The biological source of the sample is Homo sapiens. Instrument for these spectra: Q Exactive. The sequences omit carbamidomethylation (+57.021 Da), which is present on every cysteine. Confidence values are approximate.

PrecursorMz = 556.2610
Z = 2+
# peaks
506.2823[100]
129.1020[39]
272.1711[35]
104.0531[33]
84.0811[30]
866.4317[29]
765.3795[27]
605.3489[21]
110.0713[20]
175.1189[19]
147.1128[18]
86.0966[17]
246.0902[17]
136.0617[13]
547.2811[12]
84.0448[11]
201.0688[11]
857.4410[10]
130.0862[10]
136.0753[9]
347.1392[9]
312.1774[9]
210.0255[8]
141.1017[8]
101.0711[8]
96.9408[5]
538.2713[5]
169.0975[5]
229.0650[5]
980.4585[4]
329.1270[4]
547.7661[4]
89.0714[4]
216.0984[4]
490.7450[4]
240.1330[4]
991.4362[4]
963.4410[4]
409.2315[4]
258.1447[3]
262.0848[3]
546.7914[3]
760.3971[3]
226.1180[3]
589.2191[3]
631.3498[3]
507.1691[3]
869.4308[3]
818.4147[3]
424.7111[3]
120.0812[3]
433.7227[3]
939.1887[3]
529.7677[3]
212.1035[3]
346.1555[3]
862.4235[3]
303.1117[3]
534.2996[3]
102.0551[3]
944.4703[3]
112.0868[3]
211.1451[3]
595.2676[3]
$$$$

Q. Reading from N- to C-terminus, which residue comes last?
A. Residue: arginine (R).

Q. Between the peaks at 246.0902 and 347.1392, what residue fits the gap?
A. The gap is 101.0490, which matches threonine (T), residue mass 101.0477.

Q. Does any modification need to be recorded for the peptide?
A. None.

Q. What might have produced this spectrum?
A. MNTCVPHPR (almost certain)

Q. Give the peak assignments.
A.
mz,ion
175.1189,y1
272.1711,y2
409.2315,y3
506.2823,y4
605.3489,y5
765.3795,y6
866.4317,y7
433.7227,y7^2
980.4585,y8
490.7450,y8^2
246.0902,b2
347.1392,b3
507.1691,b4
424.7111,y7-18^2
963.4410,y8-17
229.0650,b2-17
329.1270,b3-18
589.2191,b5-17
216.0984,NT internal
262.0848,TC internal
104.0531,imm. M
110.0713,imm. H
112.0868,imm. R-17

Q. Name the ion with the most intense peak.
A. Ion y4 is the peak at m/z 506.2823: the last 4 residues (PHPR), charge 1+.